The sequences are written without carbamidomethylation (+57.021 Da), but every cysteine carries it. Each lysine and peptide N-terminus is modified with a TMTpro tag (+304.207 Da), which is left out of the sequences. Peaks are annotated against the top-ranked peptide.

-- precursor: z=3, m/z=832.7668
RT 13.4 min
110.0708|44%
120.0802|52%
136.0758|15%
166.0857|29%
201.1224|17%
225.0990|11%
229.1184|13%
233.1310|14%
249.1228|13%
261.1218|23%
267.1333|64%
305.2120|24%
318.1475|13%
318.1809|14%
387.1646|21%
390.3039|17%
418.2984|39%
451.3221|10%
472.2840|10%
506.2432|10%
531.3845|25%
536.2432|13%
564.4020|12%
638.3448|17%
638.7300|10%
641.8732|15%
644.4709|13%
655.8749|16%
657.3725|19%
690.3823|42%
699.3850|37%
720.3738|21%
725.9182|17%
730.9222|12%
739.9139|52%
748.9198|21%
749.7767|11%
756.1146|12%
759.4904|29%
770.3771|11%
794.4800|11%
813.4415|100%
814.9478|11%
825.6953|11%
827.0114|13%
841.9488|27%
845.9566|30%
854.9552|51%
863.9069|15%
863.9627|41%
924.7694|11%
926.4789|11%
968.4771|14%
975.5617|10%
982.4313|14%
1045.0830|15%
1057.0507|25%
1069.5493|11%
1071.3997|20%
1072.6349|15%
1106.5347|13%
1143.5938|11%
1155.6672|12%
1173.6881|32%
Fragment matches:
ion	m/z
y(1)	166.09
y(2)	267.13
y(7)	770.38
b(1)	418.30
b(2)	531.38
b(3)	644.47
b(4)	759.49
b(7)	1072.63
b(8)	1173.69
b(9)++	655.87
b(10)++	699.39
b(11)++	748.92
b(12)++	813.44
b(13)++	863.96
y(2)-H2O	249.12
b(8)-H2O	1155.67
b(10)-H2O++	690.38
b(11)-H2O++	739.91
b(13)-H2O++	854.96
b(17)-H2O++	1057.05
a(1)	390.30
int(VT)	201.12
int(HS)	225.10
int(LD)	229.12
int(PY)	261.12
imm H	110.07
imm F	120.08
imm Y	136.08
cleaved tag	305.21
Sequence: ILLDQGQTHSVETPYGSVTF 99%
Elemental formula: C106[13C]7H175N25[15N]2O36 | Monoisotopic mass: 2495.2869 Da | Mass error: -3.3 ppm | Share of listed intensity explained: 64% | Backbone bonds with an ion: 13 of 19 | Organism: Homo sapiens | Precursor neutral mass: 2495.279 Da

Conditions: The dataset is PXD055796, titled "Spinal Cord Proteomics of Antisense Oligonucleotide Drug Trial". Origin (species): Homo sapiens. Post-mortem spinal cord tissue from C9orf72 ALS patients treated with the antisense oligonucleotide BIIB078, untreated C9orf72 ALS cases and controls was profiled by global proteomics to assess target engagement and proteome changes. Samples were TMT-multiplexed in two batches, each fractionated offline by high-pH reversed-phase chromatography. Sample details: run type: fraction series; material: spinal cord tissue; extract: high-pH reversed-phase peptide fraction; fraction: 86. Digest: trypsin. Spectra were acquired by HCD fragmentation; the instrument was Orbitrap Astral.